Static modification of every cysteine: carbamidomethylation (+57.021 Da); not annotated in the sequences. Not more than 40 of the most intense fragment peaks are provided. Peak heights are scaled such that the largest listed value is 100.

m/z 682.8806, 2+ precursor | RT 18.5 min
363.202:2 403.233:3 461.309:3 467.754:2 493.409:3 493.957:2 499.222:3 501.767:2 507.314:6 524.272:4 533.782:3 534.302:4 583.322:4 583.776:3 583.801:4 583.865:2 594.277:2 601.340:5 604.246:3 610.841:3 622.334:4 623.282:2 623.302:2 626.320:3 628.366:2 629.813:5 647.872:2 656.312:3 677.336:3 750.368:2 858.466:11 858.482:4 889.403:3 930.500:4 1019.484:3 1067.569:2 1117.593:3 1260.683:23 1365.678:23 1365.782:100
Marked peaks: y8 = 858.466, y10++ +HA = 533.782, y11++ +V = 583.322, b11 = 1117.593
Likeliest peptide: AKVHAPEVAVDTK
P(correct): 0.90
Alternatives: none in contention
PTMs: none | Calculated monoisotopic mass: 1363.7460 Da | Precursor mass error: +0.5 ppm | Intensity explained: 8% | Bond coverage: 4 of 12 | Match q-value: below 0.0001 | Neutral mass: 1363.747 Da | Residues whose order the peaks leave open: A1-K2, H4-A5, P6-D11, T12-K13

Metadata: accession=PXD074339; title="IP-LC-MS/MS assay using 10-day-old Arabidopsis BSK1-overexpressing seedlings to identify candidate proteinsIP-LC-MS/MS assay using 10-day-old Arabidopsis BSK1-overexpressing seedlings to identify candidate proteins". Material from Arabidopsis thaliana was analysed. The sample: material: seedlings; time: 10 days; extract: anti-GFP immunoprecipitation. Proteins were proteolysed with trypsin. The fragmentation method was CID, and the measurements were made on timsTOF Pro.